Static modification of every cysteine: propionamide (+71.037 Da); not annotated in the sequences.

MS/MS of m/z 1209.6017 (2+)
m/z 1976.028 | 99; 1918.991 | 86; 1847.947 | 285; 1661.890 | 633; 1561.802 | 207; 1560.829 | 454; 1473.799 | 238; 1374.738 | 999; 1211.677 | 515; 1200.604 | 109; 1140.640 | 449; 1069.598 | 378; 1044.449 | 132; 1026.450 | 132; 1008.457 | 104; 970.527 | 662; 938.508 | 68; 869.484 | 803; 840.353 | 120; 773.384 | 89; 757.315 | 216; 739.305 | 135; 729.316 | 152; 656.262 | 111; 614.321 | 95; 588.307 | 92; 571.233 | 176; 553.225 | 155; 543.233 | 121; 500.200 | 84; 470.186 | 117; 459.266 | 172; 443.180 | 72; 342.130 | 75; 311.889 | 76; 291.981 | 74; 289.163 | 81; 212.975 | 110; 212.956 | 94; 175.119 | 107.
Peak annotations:
mz,ion
175.119,y(1) +R
289.163,y(3) +GG
459.266,y(5) +GL
588.307,y(6) +E
869.484,y(9) +PAL
970.527,y(10) +T
1069.598,y(11) +V
1140.640,y(12) +A
1211.677,y(13) +A
1374.738,y(14) +Y
1473.799,y(15) +V
1560.829,y(16) +S
1661.890,y(17) +T
1847.947,y(18) +W
1918.991,y(19) +A
1976.028,y(20) +G
443.180,b(4)
500.200,b(5) +G
571.233,b(6) +A
757.315,b(7) +W
1044.449,b(10) +TSV
553.225,b(6)-H2O
739.305,b(7)-H2O
840.353,b(8)-H2O
1026.450,b(10)-H2O
729.316,a(7)
1200.604,prec-H2O²⁺
342.130,PDE internal
470.186,PDEGA internal
656.262,PDEGAW internal
Peptide call: TPDEGAWTSVYAAVTPALEGLGGR
Confidence: 99%
Formula: C107H164N28O36 | Explained intensity: 88% | Taxon: Bos taurus | Measured neutral mass: 2417.189 Da

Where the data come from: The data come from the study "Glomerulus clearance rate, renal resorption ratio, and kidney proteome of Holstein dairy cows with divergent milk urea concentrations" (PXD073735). Taxonomy: Bos taurus. Sample conditions: strain: German Holstein; material: kidney cortex and medulla; medium: total mixed ration, 15% crude protein. Enzyme: trypsin. What were the spectra measured on? Q Exactive HF.